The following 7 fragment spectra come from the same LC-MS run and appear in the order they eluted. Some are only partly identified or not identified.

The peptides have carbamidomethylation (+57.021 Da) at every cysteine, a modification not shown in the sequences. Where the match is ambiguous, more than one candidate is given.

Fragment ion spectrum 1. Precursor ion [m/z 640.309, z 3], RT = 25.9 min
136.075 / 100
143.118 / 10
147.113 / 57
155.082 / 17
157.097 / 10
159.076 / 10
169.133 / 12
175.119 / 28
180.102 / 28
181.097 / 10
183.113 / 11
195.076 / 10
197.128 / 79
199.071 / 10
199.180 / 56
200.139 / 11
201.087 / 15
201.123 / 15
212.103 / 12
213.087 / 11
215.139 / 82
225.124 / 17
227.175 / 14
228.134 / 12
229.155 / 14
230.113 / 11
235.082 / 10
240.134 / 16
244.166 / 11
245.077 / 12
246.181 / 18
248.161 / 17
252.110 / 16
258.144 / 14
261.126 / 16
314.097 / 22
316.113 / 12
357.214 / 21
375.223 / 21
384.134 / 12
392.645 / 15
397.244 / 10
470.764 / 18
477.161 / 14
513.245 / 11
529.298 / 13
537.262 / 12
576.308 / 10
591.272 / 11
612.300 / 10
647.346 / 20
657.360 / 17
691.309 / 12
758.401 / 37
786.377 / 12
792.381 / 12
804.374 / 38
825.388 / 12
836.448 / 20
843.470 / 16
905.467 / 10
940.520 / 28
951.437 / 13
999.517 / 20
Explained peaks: no ion series assigned
Candidates, best first: no peptide assigned

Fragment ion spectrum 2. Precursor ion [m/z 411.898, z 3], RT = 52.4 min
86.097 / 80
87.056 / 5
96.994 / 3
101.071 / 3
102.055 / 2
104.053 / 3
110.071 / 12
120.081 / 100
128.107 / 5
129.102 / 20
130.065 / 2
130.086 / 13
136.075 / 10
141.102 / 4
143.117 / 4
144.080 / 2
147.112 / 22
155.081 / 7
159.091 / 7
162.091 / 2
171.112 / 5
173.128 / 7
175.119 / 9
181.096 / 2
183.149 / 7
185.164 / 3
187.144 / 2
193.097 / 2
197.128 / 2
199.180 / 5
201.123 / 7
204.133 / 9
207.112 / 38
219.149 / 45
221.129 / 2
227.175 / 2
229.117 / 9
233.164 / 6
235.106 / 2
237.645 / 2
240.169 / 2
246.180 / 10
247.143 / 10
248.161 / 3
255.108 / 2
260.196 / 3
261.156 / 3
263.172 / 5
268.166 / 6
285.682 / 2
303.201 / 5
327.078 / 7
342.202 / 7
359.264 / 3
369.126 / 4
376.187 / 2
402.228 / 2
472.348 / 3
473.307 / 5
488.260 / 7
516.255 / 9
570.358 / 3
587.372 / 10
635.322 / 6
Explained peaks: no ion series assigned
Candidates, best first: no peptide assigned

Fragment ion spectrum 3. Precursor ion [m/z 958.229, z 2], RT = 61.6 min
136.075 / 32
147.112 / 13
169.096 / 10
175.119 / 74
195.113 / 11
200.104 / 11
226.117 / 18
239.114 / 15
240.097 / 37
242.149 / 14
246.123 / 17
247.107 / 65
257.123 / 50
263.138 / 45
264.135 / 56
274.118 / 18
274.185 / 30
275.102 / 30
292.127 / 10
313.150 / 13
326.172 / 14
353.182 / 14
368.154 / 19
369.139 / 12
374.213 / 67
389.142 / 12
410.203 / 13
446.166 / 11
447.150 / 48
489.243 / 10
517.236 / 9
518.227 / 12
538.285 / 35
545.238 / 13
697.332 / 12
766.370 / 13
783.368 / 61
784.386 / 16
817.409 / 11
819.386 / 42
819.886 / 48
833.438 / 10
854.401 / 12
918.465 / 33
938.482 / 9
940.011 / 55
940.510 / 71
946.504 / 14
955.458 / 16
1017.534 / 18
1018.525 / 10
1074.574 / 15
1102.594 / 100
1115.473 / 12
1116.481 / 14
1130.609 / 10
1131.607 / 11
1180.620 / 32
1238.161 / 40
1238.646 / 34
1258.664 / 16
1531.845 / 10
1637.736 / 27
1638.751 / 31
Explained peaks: no ion series assigned
Candidates, best first: not identified

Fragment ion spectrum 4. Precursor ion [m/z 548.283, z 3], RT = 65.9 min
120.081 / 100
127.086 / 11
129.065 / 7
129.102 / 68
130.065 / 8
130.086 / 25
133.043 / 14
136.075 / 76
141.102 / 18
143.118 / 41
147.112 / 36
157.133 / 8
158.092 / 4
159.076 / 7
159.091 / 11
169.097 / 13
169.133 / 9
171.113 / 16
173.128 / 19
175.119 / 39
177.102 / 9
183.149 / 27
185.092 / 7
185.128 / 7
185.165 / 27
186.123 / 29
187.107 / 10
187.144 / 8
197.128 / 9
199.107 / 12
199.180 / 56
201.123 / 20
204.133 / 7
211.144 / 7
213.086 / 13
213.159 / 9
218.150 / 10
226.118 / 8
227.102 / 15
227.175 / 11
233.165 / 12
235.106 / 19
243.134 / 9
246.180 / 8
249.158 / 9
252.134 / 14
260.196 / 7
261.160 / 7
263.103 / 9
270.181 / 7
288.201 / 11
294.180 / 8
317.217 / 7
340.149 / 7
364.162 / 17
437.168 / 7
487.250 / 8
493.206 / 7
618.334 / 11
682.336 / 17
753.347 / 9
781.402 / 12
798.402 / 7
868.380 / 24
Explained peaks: no ion series assigned
Candidates, best first: unidentified

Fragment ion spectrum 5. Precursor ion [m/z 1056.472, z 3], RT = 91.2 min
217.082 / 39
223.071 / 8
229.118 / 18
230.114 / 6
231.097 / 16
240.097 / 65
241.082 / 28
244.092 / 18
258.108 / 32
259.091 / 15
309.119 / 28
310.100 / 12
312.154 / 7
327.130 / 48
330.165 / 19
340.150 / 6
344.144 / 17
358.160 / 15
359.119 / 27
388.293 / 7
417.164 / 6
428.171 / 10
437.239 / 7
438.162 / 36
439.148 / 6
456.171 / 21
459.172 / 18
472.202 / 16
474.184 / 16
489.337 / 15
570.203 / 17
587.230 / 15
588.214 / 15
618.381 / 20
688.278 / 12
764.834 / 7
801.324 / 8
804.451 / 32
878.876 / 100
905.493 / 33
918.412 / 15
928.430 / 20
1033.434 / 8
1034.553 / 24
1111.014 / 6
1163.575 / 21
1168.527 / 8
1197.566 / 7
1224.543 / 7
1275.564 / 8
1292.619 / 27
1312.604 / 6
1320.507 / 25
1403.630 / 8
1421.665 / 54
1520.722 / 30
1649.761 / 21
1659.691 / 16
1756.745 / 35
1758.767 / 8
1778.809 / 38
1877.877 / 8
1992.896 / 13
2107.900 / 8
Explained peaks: {"y23++": 1275.564, "b2 +QE": 258.108, "b16": 1659.691, "b17 +P": 1756.745, "y26-NH3++": 1403.630, "b2-H2O": 240.097, "b2-NH3": 241.082, "b3-H2O": 327.130, "a2": 230.114}
Candidates, best first:
- QESSGEEIIMGDPAQSPESKDSTEMSLER (prob. 0.25)

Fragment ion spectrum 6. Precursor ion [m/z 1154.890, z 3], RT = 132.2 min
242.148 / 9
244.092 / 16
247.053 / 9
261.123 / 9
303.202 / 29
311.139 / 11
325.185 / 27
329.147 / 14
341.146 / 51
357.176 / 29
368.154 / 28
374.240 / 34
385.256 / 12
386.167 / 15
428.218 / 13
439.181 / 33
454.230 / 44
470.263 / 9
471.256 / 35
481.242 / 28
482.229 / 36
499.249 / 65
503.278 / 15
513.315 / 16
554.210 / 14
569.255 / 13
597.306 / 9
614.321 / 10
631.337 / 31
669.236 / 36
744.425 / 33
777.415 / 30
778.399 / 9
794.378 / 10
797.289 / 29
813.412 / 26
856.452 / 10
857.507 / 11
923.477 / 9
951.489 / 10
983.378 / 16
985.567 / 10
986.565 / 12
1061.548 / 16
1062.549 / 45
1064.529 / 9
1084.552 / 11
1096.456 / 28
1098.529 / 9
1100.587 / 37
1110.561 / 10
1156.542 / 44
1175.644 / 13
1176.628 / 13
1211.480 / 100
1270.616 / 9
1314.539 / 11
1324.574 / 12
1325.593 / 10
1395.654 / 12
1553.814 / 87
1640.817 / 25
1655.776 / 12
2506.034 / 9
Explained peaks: {"y3 +VGK": 303.202, "y4 +A": 374.240, "y5 +E": 503.278, "y6 +Q": 631.337, "y7 +L": 744.425, "y8 +L": 857.507, "y9 +Q": 985.567, "y10 +D": 1100.587, "y14": 1553.814, "y14++": 777.415, "y19++": 1084.552, "b4": 386.167, "b5 +L": 499.249, "y6-NH3": 614.321, "b4-H2O": 368.154, "b5-H2O": 481.242, "b5-NH3": 482.229, "a5": 471.256, "NLP internal": 325.185, "QEA internal": 329.147, "PDQ internal": 341.146, "DQL internal": 357.176, "PPED internal": 439.181, "PDQL internal": 454.230, "LDQL internal": 470.263, "PPEDD internal": 554.210, "PDQLD internal": 569.255, "PPEDDD internal": 669.236, "y9 M+1": 986.565}
Candidates, best first:
- EAANLPPEDDDQWLDLSPDQLDQLLQEAVGK (prob. 0.90)
Mods: none

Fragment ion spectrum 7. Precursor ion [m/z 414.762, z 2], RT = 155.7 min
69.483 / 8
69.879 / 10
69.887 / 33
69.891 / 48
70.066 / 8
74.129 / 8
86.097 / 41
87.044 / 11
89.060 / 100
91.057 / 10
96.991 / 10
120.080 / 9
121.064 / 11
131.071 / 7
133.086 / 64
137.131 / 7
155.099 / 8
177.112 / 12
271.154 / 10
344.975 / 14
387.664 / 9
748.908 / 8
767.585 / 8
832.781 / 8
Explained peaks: {"b2 +NR": 271.154, "L/I immonium": 86.097}
Candidates, best first:
- NRAALRK (prob. 0.60)

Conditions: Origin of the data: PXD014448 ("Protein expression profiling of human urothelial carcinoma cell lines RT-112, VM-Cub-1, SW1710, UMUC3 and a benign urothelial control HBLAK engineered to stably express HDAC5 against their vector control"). Material from Homo sapiens was analysed. The study examines how stable lentiviral overexpression of HDAC5 changes the proteome of four urothelial carcinoma cell lines (RT112, VM-Cub-1, SW1710, UM-UC-3), each compared with its vector-only control. A benign immortalized urothelial cell line (HBLAK) with vector only was included as a non-cancerous reference. Recorded for this sample: strain: UM-UC-3; material: cultured cells; genotype: HDAC5 overexpression (lentiviral); health: urothelial carcinoma; medium: DMEM GlutaMAX with 10% fetal calf serum. Digestion protease: trypsin. Data were collected with HCD fragmentation on Q Exactive.